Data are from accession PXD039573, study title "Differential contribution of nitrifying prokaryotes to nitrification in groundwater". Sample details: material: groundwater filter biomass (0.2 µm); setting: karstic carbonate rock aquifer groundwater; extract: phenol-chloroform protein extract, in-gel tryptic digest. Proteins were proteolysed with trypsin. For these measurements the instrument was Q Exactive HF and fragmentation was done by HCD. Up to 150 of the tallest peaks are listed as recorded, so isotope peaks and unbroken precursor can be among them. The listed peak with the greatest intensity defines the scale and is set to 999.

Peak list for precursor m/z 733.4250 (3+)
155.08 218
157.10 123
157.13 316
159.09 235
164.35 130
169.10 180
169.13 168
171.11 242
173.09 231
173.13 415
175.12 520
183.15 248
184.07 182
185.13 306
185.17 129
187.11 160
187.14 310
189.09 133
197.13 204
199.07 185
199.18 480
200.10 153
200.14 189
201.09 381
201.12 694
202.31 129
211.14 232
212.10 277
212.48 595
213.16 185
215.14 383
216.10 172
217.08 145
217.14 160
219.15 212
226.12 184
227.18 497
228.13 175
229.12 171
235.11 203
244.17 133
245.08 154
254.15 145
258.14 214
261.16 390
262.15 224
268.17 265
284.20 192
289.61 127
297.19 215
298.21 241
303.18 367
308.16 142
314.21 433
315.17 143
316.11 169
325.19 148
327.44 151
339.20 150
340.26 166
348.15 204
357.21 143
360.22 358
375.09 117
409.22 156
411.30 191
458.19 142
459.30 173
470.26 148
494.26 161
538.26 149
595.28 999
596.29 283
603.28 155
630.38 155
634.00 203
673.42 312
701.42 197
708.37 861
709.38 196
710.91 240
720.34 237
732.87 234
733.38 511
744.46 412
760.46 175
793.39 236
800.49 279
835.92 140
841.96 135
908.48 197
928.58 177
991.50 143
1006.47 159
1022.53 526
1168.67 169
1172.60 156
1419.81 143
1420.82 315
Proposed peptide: ALIIIAEDVEGEALSTLVVNK as its M+1 isotope
Confidence in the match: 85%
Lower-ranked matches: n/a
PTMs: none
Share of listed intensity explained: 10%
Backbone bonds with an ion: 8 of 20
Observed mass: 2197.253 Da (M+1 peak)
Order taken from the database: A1-L2, I5-L14, T16-L17, N20-K21
Assignments: y2 (261.16); y3 (360.22); y4 (459.30); y6 (673.42); y7 (760.46); b2 (185.13); b3 (298.21); b4 (411.30); a2 (157.13)